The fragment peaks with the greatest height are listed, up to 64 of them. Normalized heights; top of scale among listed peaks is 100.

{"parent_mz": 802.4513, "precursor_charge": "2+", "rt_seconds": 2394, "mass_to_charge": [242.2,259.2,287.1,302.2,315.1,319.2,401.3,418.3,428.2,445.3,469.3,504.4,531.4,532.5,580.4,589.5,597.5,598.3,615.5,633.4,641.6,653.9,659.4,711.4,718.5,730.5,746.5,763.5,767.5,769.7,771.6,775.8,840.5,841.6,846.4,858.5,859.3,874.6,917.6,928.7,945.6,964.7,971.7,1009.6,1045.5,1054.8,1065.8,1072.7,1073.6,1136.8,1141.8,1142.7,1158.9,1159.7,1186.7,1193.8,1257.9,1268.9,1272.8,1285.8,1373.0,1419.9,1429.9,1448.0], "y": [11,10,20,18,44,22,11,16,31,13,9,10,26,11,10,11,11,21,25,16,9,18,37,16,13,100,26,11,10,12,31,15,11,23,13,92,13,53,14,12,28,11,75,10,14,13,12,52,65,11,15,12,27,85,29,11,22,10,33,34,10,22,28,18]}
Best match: [+27.9949]-RFLSTLQAQIVSGR - 0.90
Theoretical neutral mass: 1602.8842 Da
Mass error: +2.4 ppm
Bond coverage: 13 of 13
Source protein: Bifunctional pilus assembly protein PilQ/type II secretion pathway protein D (pilQ, A0A5M3T0T7)
Location: 584-597
Peak assignments:
y3-NH3 302.2
b2-NH3 315.1
y3 319.2
y4-NH3 401.3
y4 418.3
b3-NH3 428.2
b3 445.3
a4 504.4
y5 531.4
y11++ 580.4
b5-H2O 615.5
b5 633.4
y6 659.4
a6 718.5
y7 730.5
b6 746.5
y8-H2O 840.5
y8 858.5
y8 isotope 859.3
b7 874.6
a8 917.6
b8 945.6
y9 971.7
y10 1072.7
b9 1073.6
y11 1159.7
b10 1186.7
y12 1272.8
b11 1285.8
b12 1373.0
y13 1419.9
b13 1429.9

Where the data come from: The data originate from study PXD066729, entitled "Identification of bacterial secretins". Sample conditions: organism: Oscillatoria lutea; material: cell envelope. Cleavage enzyme: trypsin. Tandem mass spectra were obtained on LTQ Orbitrap Elite by means of CID fragmentation. Fragment tolerance: 0.5 m/z.